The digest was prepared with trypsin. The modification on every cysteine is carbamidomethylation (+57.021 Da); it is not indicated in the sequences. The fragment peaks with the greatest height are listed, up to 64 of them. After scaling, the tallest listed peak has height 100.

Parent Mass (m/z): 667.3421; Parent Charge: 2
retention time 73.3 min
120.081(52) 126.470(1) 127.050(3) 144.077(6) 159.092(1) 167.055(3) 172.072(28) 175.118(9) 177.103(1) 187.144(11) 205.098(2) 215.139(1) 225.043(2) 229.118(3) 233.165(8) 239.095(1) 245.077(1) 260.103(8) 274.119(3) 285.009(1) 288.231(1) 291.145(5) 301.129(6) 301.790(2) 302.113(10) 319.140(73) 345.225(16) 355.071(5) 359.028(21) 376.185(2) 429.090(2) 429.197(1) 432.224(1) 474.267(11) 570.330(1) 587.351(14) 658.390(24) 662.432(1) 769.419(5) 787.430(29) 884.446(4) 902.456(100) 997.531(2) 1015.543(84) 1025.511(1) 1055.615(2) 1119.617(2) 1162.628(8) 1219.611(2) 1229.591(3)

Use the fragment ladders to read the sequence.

The uncharged mass of the precursor at m/z 667.3421 (2+) is 1332.670 Da.

The y-ion series, read from the C-terminus, with a start of 19.018 (water plus a proton):
y1 175.118: +156.100 = R
y3 345.225: +170.107 = a mass that would fit A + V, or G + L/I
y4 474.267: +129.042 = E
y5 587.351: +113.084 = L/I
y6 658.390: +71.039 = A
y7 787.430: +129.040 = E
y8 902.456: +115.026 = D
y9 1015.543: +113.087 = L/I
Mass difference, last y ion to MH+: 318.13 = a gap (residues unknown)

b ions: N-terminus first, starting mass one proton (1.007):
b2 172.072: +171.065 = a mass that would fit G + N
b3 319.140: +147.068 = F
b4 432.224: +113.084 = L/I

Sequence with mass gaps: [171.065 Da]FLDEALE[170.107 Da]R. I and L are not distinguished.

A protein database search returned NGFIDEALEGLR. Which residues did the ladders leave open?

The gap of 171.065 is NG, calculated 171.064.
The gap of 170.107 is GL, calculated 170.106.
Its calculated mass is 1332.667 Da, and the precursor gives 1332.670.

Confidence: almost certain, 99%
Ions assigned:
m/z 902.456: y8+
m/z 1015.543: y9+
m/z 319.140: b3+
m/z 120.081: imm(F)
m/z 787.430: y7+
m/z 172.072: b2+
m/z 658.390: y6+
m/z 345.225: y3+
m/z 587.351: y5+
m/z 474.267: y4+
m/z 302.113: b3-NH3+
m/z 175.118: y1+
m/z 301.129: b3-H2O+
m/z 144.077: a2+
m/z 769.419: y7-H2O+
m/z 291.145: a3+
m/z 884.446: y8-H2O+
m/z 229.118: ID internal
m/z 997.531: y9-H2O+
m/z 205.098: GF internal
m/z 376.185: FID internal
m/z 570.330: y5-NH3+
m/z 177.103: GF-CO internal
m/z 245.077: DE internal
m/z 432.224: b4+
m/z 429.197: IDEA internal